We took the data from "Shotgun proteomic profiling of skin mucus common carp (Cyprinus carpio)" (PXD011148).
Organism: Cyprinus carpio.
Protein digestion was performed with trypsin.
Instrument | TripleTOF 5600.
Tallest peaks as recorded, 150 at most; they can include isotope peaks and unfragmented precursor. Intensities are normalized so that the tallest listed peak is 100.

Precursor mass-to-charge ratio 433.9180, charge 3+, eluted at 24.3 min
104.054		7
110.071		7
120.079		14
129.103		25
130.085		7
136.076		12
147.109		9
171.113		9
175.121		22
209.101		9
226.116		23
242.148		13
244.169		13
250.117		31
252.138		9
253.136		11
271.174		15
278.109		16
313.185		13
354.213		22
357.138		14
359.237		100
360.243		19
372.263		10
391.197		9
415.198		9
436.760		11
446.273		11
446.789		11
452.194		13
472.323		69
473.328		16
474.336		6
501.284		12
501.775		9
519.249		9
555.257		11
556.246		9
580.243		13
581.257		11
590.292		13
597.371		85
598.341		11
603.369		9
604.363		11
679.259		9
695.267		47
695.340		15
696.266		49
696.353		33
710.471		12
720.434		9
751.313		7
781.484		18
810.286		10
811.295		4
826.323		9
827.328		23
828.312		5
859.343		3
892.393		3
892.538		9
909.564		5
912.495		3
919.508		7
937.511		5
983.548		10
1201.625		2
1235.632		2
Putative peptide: NYLQALPQKPK (confident)
Chemical formula: C60H98N16O16; Theoretical neutral mass: 1298.7347 Da; Precursor mass error: -1.9 ppm; Intensity explained: 29%; Cleavages seen: 7 of 10; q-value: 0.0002; Order not fixed by the main ion series: N1-Y2, P7-Q8, P10-K11
What each peak is:
  129.103 y1-H2O
  130.085 y1-NH3
  136.076 imm. Y
  242.148 y4-NH3++
  244.169 y2
  250.117 a2
  278.109 b2
  313.185 LQA internal
  354.213 PQK internal
  372.263 y3
  391.197 b3
  519.249 b4
  590.292 b5
  597.371 y5
  781.484 y7
  892.538 y8-NH3
  909.564 y8